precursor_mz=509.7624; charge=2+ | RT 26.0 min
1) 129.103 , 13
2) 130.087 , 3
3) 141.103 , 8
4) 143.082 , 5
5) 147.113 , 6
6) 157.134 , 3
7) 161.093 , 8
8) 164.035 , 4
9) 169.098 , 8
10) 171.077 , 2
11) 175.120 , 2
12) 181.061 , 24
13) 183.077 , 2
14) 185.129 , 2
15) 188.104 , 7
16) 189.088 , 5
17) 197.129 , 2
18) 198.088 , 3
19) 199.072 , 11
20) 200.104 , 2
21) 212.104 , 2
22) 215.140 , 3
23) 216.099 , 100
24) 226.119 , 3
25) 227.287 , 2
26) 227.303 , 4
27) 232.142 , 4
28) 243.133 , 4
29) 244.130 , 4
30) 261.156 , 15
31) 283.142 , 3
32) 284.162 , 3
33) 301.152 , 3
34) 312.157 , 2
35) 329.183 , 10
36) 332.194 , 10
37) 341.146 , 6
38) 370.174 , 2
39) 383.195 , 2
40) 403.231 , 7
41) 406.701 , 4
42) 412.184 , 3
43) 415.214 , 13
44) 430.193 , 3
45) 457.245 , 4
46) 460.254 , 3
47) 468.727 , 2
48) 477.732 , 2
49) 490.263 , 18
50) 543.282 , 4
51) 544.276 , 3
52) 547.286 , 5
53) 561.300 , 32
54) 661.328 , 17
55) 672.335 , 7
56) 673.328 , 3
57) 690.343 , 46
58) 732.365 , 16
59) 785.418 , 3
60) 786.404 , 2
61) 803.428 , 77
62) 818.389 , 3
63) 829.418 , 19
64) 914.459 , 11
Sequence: SQLEASAANK
Certainty: near certain
Mods: none; Chemical formula: C41H71N13O17; Precursor error: +1.1 ppm; Intensity explained: 67%; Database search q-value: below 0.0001; Neutral mass: 1017.510 Da; Order taken from the database: S1-Q2
Fragment ions:
147.113  y1
261.156  y2
332.194  y3
403.231  y4
490.263  y5
561.300  y6
690.343  y7
803.428  y8
216.099  b2
329.183  b3
129.103  y1-18
130.087  y1-17
244.130  y2-17
544.276  y6-17
672.335  y7-18
785.418  y8-18
786.404  y8-17
914.459  y9-17
457.245  y9-18^2
198.088  b2-18
199.072  b2-17
312.157  b3-17
188.104  a2
143.082  internal AA
215.140  internal LE-28
243.133  internal LE
301.152  internal ASAA

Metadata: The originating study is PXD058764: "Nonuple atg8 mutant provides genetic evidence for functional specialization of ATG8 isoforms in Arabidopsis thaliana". The sample comes from Arabidopsis thaliana. Sample details: strain: Col-0; material: seedlings, 7-day-old; extract: streptavidin pull-down of biotinylated proteins, on-bead trypsin digest. Digestion: trypsin. Peptides were fragmented with HCD and the spectra were recorded on Orbitrap Exploris 480.